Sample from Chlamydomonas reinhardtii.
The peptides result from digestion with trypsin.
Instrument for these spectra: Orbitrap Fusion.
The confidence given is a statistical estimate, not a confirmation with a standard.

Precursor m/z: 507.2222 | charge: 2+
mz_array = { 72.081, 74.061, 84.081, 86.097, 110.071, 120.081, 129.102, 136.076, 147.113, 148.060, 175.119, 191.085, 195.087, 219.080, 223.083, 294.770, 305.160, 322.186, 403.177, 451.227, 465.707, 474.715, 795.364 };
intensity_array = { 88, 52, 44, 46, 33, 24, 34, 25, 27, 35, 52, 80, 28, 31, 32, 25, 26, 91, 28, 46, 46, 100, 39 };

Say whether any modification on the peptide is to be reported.
Yes, oxidation on M1.

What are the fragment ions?
74.061 -> imm(T), 120.081 -> imm(F), 175.119 -> y1, 191.085 -> a2, 219.080 -> b2, 305.160 -> y2-NH3, 322.186 -> y2, 451.227 -> y3, 795.364 -> y6

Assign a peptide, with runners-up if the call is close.
1) M[Oxidation]ANTEEFR - 99%

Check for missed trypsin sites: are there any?
There are none.

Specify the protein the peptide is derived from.
Serine hydroxymethyltransferase (CHLRE_09g411900v5, A8J4R9), residues 324 to 331.

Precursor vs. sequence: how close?
The calculated value is m/z 507.2215, and the resulting error is +1.4 ppm.